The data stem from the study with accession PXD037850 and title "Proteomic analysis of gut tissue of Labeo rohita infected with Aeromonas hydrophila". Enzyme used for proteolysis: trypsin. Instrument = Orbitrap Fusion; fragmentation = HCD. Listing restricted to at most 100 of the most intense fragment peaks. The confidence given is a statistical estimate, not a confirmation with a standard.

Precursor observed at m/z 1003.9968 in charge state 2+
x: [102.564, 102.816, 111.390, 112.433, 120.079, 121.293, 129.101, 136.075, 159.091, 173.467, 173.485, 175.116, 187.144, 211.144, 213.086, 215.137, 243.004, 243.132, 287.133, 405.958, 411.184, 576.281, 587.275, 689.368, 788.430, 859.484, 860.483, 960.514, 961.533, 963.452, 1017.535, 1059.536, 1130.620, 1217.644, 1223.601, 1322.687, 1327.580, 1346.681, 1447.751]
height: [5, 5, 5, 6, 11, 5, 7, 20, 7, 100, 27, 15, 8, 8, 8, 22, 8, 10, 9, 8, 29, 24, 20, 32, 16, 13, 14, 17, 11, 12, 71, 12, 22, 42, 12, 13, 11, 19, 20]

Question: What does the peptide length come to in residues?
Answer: 18 residues.

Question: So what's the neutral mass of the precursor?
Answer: 2005.979 Da [(m/z − 1.00728) × 2].

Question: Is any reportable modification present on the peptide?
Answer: No, none.

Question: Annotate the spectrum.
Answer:
- 159.091: immonium W
- 175.116: y1
- 215.137: a2
- 243.132: b2
- 411.184: b4-H2O
- 576.281: y4
- 689.368: y5
- 788.430: y6
- 859.484: y7
- 860.483: y7 iso1
- 960.514: y8
- 1017.535: y9
- 1130.620: y10
- 1217.644: y11
- 1346.681: y12
- 1447.751: y13

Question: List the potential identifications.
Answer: EIADMTESLGTAVISQWR (0.99)